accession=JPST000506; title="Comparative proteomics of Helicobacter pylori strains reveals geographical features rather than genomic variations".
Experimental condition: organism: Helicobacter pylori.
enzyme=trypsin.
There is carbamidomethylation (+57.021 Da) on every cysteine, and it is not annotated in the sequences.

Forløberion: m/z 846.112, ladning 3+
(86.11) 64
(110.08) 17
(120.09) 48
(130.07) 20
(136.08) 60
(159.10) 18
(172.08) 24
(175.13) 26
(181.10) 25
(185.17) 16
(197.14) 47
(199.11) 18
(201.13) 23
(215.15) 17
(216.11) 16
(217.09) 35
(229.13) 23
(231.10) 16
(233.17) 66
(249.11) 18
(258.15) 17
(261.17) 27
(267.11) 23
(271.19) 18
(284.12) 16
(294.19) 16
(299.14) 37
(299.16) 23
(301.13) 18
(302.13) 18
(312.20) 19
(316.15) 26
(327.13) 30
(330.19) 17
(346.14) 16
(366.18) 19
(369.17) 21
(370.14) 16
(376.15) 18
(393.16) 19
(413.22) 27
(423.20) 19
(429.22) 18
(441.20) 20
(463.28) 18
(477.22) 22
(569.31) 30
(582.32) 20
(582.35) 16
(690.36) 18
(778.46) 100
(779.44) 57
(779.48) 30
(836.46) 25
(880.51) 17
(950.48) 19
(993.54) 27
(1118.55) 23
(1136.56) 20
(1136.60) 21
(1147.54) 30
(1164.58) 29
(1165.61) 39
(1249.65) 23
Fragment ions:
ion	m/z
y2-NH3^2	130.07
a2	233.17
y2-H2O	258.15
b2	261.17
int(SEV)	316.15
b3-H2O	330.19
int(VHE)	366.18
y3	413.22
int(GVHE)	423.20
b4	477.22
y5	569.31
y7	779.44
y8	836.46
y9	950.48
y10-H2O	1118.55
y10	1136.60
y11	1249.65
Top hit: LFSEVIESAPTILWNGPLGVHEK
Posterior probability: 0.45
Also possible: LFSEVIESAPTIIWNGPLGVHEK, 0.45
These differ only by I and L, which have the same mass.